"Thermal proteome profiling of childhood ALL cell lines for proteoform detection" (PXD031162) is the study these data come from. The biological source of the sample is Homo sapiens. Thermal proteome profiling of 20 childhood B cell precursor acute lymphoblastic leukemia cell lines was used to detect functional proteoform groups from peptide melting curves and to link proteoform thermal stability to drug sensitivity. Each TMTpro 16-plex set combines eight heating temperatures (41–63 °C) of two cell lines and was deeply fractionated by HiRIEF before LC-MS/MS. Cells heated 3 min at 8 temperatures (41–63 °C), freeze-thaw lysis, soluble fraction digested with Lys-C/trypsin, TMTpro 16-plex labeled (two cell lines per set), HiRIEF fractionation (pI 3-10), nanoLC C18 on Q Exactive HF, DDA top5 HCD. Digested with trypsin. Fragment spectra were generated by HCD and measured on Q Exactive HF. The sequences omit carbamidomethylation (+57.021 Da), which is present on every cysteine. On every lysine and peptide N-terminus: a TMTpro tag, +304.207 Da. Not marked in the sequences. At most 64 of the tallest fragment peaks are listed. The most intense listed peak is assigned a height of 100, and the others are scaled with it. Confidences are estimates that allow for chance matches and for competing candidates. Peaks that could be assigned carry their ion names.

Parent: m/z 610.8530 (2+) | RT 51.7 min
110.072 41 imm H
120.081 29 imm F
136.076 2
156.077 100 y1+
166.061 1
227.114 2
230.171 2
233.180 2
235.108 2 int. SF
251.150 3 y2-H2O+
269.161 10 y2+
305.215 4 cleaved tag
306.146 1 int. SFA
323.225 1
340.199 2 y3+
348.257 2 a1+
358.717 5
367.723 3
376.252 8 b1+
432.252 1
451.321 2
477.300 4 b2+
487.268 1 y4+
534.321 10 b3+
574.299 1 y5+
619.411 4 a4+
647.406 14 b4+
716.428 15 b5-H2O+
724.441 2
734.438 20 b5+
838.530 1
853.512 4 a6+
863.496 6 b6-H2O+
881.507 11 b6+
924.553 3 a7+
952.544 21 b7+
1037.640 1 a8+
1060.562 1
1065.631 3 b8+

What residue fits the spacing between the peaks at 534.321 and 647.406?
A gap of 113.085 fits leucine or isoleucine (L/I), residue mass 113.084.

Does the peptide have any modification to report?
No, there is none to report.

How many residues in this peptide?
Residues: 9.

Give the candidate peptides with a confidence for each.
ATGISFAIH
Posterior probability: 99%
Other candidates: none in contention